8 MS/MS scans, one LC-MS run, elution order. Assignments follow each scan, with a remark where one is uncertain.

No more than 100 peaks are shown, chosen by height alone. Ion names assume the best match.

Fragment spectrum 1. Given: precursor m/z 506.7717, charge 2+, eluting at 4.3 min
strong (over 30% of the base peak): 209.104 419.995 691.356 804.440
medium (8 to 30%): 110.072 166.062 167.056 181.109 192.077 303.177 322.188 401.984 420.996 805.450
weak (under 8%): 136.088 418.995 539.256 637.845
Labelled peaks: 110.072 imm. H, 181.109 a2, 209.104 b2, 303.177 y2, 322.188 b3, 691.356 y5, 804.440 y6, 805.450 y6 isotope
Candidate: AHIMKEQR
Estimated probability: 90%

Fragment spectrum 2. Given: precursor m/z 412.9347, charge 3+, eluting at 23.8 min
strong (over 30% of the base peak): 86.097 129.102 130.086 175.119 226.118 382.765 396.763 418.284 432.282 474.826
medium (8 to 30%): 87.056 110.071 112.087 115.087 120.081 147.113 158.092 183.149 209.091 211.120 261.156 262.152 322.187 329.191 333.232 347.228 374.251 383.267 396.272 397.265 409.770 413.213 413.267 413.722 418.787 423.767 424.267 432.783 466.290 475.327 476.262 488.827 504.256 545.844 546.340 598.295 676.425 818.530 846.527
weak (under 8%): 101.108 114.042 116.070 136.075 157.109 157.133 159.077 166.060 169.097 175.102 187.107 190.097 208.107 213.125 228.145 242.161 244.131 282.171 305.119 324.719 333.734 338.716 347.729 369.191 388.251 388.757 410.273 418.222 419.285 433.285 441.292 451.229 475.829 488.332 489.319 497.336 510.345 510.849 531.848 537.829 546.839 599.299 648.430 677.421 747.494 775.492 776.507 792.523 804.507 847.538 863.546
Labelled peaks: 86.097 imm. L/I, 87.056 imm. N, 101.108 imm. K, 112.087 imm. R-NH3, 129.102 y1-H2O, 130.086 y1-NH3, 147.113 y1, 242.161 b4++, 244.131 y2-NH3, 261.156 y2, 282.171 b5-NH3++, 338.716 b6-NH3++, 347.228 b6++, 347.729 b6++ isotope, 388.251 b7-NH3++, 388.757 b7-NH3++ isotope, 396.763 b7++, 397.265 b7++ isotope, 423.767 b8-NH3++, 424.267 int(GLRP), 432.282 b8++, 432.783 b8++ isotope, 433.285 b8++ 2nd isotope, 466.290 b4-NH3, 488.827 b9++, 545.844 b10++, 676.425 b6-NH3, 775.492 b7-NH3, 792.523 b7, 846.527 b8-NH3, 847.538 b8-NH3 isotope
Candidate: RGLRPIVAINK
Estimated probability: 99%

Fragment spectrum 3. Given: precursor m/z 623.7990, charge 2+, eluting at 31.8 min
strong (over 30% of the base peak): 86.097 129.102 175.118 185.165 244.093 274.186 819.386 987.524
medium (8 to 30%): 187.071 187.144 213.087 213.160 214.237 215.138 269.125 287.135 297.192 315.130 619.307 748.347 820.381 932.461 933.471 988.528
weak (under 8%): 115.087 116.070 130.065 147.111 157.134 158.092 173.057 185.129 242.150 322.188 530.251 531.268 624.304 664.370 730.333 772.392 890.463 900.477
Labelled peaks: 86.097 imm. L/I, 157.134 int(AL-CO), 158.092 y1-NH3, 173.057 int(DG), 175.118 y1, 185.129 int(AL), 187.071 b2, 242.150 int(GAL), 244.093 b3, 274.186 y2, 287.135 a4, 315.130 b4, 619.307 y5, 730.333 y6-H2O, 748.347 y6, 819.386 y7, 932.461 y8, 933.471 y8 isotope
Candidate: ADGALAETEDVR
Estimated probability: 99%

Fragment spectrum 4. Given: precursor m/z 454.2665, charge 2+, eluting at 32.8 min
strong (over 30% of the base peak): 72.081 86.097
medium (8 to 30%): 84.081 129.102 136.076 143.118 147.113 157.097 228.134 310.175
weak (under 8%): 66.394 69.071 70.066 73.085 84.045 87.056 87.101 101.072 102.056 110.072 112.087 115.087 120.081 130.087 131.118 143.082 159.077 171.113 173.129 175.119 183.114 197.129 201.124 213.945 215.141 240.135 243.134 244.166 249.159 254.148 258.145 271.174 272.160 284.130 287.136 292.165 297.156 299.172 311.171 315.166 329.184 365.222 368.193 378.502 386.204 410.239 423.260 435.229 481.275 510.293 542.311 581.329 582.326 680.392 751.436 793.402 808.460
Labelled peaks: 72.081 imm. V, 73.085 imm. V isotope, 84.081 imm. K-NH3, 86.097 imm. L/I, 87.101 imm. L/I isotope, 129.102 a2, 130.087 y1-NH3, 136.076 imm. Y, 143.118 int(AV-CO), 147.113 y1, 157.097 b2, 159.077 int(AS), 171.113 int(AV), 173.129 int(SI-CO), 183.114 int(SI-H2O), 201.124 int(SI), 228.134 b3, 240.135 int(VAS-H2O), 254.148 int(ASI-H2O), 258.145 int(VAS), 272.160 int(ASI), 292.165 y2-H2O, 299.172 int(GAVA), 310.175 y2, 329.184 int(AVAS), 423.260 y3, 510.293 y4, 581.329 y5, 680.392 y6, 751.436 y7, 808.460 y8
Candidate: VGAVASIYK
Estimated probability: 99%

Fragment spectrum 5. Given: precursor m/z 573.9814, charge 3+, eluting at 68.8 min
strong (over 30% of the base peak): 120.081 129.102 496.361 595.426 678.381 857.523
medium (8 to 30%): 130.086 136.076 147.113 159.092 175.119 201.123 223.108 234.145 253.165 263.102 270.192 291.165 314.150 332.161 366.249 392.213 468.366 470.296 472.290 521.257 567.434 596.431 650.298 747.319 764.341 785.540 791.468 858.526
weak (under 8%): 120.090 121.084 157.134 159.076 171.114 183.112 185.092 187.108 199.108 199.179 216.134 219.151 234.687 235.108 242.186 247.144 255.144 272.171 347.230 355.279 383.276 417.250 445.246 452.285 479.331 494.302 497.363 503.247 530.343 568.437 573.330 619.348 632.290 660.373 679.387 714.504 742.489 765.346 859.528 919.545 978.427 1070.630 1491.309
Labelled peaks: 120.081 imm. F, 121.084 imm. F isotope, 129.102 y1-H2O, 130.086 y1-NH3, 147.113 y1, 159.076 int(TG), 216.134 y2-H2O, 219.151 int(VF-CO), 234.145 y2, 235.108 int(FD-CO), 247.144 int(VF), 253.165 b2-NH3, 263.102 int(FD), 270.192 b2, 291.165 y3, 355.279 a3, 366.249 b3-NH3, 383.276 b3, 392.213 y4, 468.366 a4, 479.331 b4-NH3, 496.361 b4, 497.363 b4 isotope, 503.247 y5-H2O, 521.257 y5, 567.434 a5, 568.437 a5 isotope, 595.426 b5, 596.431 b5 isotope, 632.290 y6-H2O, 650.298 y6, 714.504 a6, 742.489 b6, 747.319 y7-NH3, 764.341 y7, 765.346 y7 isotope, 857.523 b7, 858.526 b7 isotope, 859.528 b7 2nd isotope, 978.427 y9, 1070.630 b9
Candidate: LRLIVFDVNEETGSK
Estimated probability: 99%

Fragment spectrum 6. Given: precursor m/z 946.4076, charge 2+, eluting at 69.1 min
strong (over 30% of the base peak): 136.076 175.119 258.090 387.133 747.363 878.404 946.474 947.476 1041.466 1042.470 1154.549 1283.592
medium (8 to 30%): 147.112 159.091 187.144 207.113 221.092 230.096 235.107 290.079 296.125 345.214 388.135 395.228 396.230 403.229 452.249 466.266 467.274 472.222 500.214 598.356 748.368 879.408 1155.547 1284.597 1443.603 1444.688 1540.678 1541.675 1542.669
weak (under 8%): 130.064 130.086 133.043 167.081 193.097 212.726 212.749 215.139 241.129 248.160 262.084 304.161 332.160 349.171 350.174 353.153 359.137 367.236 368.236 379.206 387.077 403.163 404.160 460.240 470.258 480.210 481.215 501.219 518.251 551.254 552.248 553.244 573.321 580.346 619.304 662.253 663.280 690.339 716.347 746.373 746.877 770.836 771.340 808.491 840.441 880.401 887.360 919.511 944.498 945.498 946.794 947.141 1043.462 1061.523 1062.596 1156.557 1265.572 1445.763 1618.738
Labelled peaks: 133.043 imm. C(cam), 136.076 imm. Y, 175.119 y1, 193.097 a2, 221.092 b2, 230.096 int(PC[Carbamidomethyl]-CO), 258.090 int(PC[Carbamidomethyl]), 262.084 int(C[Carbamidomethyl]E-CO), 290.079 int(C[Carbamidomethyl]E), 304.161 y2, 387.133 int(PC[Carbamidomethyl]E), 388.135 int(PC[Carbamidomethyl]E) isotope, 403.163 int(C[Carbamidomethyl]EI), 403.229 y3, 500.214 int(PC[Carbamidomethyl]EI), 501.219 int(PC[Carbamidomethyl]EI) isotope, 518.251 y4, 619.304 y5, 663.280 int(PC[Carbamidomethyl]EIY), 690.339 y6, 747.363 y7, 748.368 y7 isotope, 770.836 y13++, 771.340 y13++ isotope, 878.404 y8, 879.408 y8 isotope, 1041.466 y9, 1042.470 y9 isotope, 1154.549 y10, 1155.547 y10 isotope, 1156.557 y10 2nd isotope, 1265.572 y11-H2O, 1283.592 y11, 1284.597 y11 isotope, 1540.678 y13, 1541.675 y13 isotope, 1542.669 y13 2nd isotope
Candidate: YGMPC[Carbamidomethyl]EIYMGATDVER
Estimated probability: 99%

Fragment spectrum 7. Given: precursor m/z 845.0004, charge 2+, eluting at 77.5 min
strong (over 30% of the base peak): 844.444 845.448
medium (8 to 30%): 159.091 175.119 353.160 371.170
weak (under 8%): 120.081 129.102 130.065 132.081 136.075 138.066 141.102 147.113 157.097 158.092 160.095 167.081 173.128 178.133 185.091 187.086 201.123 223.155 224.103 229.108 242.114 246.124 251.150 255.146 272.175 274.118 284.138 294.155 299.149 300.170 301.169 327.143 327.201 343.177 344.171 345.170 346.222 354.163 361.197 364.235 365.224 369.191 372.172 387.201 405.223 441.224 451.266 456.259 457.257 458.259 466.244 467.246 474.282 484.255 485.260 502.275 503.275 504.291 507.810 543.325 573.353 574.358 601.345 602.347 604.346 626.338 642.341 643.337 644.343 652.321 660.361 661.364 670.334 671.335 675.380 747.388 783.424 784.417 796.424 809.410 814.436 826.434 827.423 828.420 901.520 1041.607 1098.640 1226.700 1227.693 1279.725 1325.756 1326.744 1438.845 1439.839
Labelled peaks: 129.102 y1-H2O, 147.113 y1, 223.155 a2, 251.150 b2, 346.222 b3-H2O, 364.235 b3, 573.353 b6-H2O, 574.358 b6-H2O isotope, 814.436 y9-NH3, 1041.607 y11, 1098.640 y12, 1226.700 y14, 1227.693 y14 isotope, 1325.756 y15, 1438.845 y16, 1439.839 y16 isotope
Candidate: HLIVGAGPIGLAMGAALK
Estimated probability: 65%
Also possible: HLVIGAGPIGLAMGAALK [10%]
The order of two neighbouring residues is in doubt.

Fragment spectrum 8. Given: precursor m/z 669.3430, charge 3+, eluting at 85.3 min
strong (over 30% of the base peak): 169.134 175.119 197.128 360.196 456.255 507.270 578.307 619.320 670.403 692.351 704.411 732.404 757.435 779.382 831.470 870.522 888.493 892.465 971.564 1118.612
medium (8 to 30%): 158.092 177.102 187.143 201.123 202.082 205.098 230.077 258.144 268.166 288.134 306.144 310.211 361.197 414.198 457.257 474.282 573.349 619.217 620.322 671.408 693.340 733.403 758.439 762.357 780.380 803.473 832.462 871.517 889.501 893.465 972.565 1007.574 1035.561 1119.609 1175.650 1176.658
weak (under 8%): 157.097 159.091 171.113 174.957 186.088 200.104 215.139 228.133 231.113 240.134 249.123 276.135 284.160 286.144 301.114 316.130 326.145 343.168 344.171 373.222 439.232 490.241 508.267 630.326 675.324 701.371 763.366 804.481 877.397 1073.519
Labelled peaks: 158.092 y1-NH3, 171.113 b2, 175.119 y1, 240.134 int(GVT-H2O), 258.144 int(GVT), 276.135 int(AFG), 301.114 int(NDA), 343.168 y3-NH3, 360.196 y3, 414.198 int(AIND), 490.241 y4-NH3, 507.270 y4, 578.307 y5, 630.326 b6, 675.324 y6-NH3, 692.351 y6, 701.371 b7, 762.357 y7-NH3, 763.366 y7-NH3 isotope, 779.382 y7, 780.380 y7 isotope, 892.465 y8, 893.465 y8 isotope
Candidate: LGVTMQAINDALSNAFGQR
Estimated probability: 99%
Probably co-isolated: RALDYLVGFTLSPVLWR/3 at m/z 669.38, with 361.197 y2, 456.255 b4, 474.282 y3, 573.349 y4, 619.320 b5, 670.403 y5, 732.404 b6, 757.435 y6, 831.470 b7, 870.522 y7, 888.493 b8, 971.564 y8, 1035.561 b9

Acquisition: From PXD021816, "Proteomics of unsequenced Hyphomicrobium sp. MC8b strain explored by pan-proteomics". Taxon: Hyphomicrobium sp. MC8b. Experimental condition: strain: MC8b; material: cells; medium: mineral minimal medium; time: exponential phase; genome: PRJEB40967. The protease here was trypsin. The mass spectrometer was Q Exactive HF.